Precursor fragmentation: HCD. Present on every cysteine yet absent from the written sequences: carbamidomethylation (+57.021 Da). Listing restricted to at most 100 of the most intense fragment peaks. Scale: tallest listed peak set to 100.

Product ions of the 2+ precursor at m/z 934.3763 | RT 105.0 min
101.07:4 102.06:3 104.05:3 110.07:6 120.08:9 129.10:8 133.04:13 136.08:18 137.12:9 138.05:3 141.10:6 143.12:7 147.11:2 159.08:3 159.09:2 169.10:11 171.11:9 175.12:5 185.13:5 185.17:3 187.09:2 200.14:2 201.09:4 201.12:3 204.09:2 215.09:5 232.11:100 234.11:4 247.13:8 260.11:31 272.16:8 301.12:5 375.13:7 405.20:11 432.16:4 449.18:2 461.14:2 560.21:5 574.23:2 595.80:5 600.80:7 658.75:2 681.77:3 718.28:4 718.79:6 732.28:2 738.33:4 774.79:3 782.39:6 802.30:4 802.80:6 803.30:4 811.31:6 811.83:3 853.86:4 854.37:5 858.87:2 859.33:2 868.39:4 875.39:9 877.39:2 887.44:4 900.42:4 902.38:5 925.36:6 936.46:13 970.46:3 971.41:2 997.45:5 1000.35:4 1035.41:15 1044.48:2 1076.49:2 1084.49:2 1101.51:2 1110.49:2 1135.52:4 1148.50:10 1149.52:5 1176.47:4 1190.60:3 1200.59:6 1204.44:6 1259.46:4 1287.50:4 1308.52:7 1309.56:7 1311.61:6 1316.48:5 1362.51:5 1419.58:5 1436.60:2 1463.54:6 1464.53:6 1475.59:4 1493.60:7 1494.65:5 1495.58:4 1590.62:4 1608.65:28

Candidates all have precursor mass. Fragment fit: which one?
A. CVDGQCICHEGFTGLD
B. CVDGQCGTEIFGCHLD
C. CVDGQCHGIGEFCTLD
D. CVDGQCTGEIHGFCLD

(A)

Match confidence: high
Ion assignments: 232.11 a_2, 260.11 b_2, 1608.65 y_14, 1035.41 y_9, 133.04 a_1, 405.20 y_4, 1148.50 y_10, 875.39 y_8, 120.08 imm(F), 171.11 int. GL, 272.16 int. TGL, 247.13 y_2, 1308.52 y_11, 1493.60 y_13, 143.12 int. GL-CO, 375.13 b_3, 811.31 b_14++, 925.36 prec-H2O++, 1464.53 b_12 isotope, 1463.54 b_12, 110.07 imm(H), 802.80 b_14-NH3++, 854.37 y_15++, 560.21 b_5, 1419.58 y_12-NH3, 301.12 int. DGQ, 1316.48 b_11, 802.30 b_14-H2O++, 1475.59 y_13-H2O, 101.07 imm(Q), 1590.62 y_14-H2O, 432.16 b_4, 1259.46 b_10, 738.33 y_7, 159.08 int. TG, 102.06 imm(E), 461.14 int. DGQC, 859.33 b_15-NH3++, 732.28 b_12++, 1436.60 y_12, 658.75 b_11++